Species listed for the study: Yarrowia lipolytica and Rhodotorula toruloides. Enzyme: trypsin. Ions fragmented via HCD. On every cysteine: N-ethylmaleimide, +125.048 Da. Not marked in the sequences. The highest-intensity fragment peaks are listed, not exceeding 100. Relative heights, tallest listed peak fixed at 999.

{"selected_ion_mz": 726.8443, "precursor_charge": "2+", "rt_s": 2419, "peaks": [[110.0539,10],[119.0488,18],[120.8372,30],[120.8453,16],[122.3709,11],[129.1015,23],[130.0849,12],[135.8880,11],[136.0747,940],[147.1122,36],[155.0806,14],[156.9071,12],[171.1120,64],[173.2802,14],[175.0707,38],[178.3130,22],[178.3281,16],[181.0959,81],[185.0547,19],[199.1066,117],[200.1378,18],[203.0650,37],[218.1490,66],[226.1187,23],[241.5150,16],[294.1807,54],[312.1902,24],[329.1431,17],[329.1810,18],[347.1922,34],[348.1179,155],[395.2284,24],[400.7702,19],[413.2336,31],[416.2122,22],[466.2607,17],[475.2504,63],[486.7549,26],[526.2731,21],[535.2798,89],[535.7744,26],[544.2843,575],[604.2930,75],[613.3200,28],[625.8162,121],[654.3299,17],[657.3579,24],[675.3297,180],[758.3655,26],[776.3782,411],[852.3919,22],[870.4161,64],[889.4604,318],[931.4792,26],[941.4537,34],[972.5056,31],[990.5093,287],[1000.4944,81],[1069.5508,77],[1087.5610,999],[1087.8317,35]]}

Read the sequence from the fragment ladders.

Taking the precursor at m/z 726.8443 with its charge of 2+, we get a neutral mass of 1451.674 Da.

y ions read from the C-terminal end; the starting point is water plus a proton (19.018):
y1 147.1122: +128.0944 = K
y2 218.1490: +71.0368 = A
y3 347.1922: +129.0432 = E
y4 475.2504: +128.0582 = Q
y5 604.2930: +129.0426 = E
y6 675.3297: +71.0367 = A
y7 776.3782: +101.0485 = T
y8 889.4604: +113.0822 = L/I
y9 990.5093: +101.0489 = T
y10 1087.5610: +97.0517 = P
Taking the last y ion from MH+ leaves 365.12 = a gap that could be C(+125.05) + H

That gives {365.12}PTLTAEQEAK; these steps do not settle the rest. Each L may be isoleucine.

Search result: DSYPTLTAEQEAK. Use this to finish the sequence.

Gap 365.12 -> DSY (365.122)
The whole peptide comes to 1451.678 Da, against 1451.674 measured.

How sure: almost certain, 99%
Assignments:
1087.5610 y10
136.0747 immonium Y
544.2843 y10^2+
776.3782 y7
889.4604 y8
990.5093 y9
675.3297 y6
348.1179 b3-H2O
625.8162 y11^2+
199.1066 internal PT
535.2798 y10-H2O^2+
181.0959 internal PT-H2O
1069.5508 y10-H2O
604.2930 y5
218.1490 y2
171.1120 internal PT-CO
475.2504 y4
294.1807 internal PTL-H2O
175.0707 a2
203.0650 b2
147.1122 y1
347.1922 y3
972.5056 y9-H2O
613.3200 internal PTLTAE
486.7549 y9-H2O^2+
535.7744 y10-NH3^2+
758.3655 y7-H2O
312.1902 internal PTL
129.1015 y1-H2O
185.0547 b2-H2O
200.1378 y2-H2O
329.1810 y3-H2O
329.1431 internal AEQ
130.0849 y1-NH3